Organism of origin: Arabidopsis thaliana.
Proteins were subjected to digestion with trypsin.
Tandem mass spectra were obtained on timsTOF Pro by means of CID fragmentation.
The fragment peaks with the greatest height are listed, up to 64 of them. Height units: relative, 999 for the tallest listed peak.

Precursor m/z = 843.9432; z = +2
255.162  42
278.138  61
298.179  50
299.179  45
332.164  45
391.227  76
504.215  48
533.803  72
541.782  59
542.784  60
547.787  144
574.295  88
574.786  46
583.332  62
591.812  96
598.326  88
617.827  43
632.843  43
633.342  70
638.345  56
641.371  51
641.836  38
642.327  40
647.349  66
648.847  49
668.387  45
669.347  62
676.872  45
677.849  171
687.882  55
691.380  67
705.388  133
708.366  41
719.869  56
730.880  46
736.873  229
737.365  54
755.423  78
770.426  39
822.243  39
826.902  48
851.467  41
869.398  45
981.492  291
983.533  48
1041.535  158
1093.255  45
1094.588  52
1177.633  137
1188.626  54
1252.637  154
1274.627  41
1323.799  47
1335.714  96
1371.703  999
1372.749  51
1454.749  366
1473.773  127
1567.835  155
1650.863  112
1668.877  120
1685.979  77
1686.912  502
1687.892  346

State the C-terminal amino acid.
T = threonine.

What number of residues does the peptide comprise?
The peptide has 16 residues.

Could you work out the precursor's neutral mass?
1685.872 Da, which is the difference m/z − 1.00728 multiplied by 2.

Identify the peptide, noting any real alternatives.
1. LTTPSFGDLNHLISAT | 0.99

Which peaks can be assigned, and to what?
y3+ = 278.14; b3-H2O+ = 298.18; internal PSF = 332.16; y4+ = 391.23; internal PSFGD = 504.22; y6+ = 641.37; b6+ = 647.35; b12++ = 648.85; y13-NH3++ = 677.85; b13++ = 705.39; y14++ = 736.87; y7+ = 755.42; y8-NH3+ = 851.47; y9+ = 983.53; y12+ = 1274.63; y13+ = 1371.70; y14-H2O+ = 1454.75; b15+ = 1567.84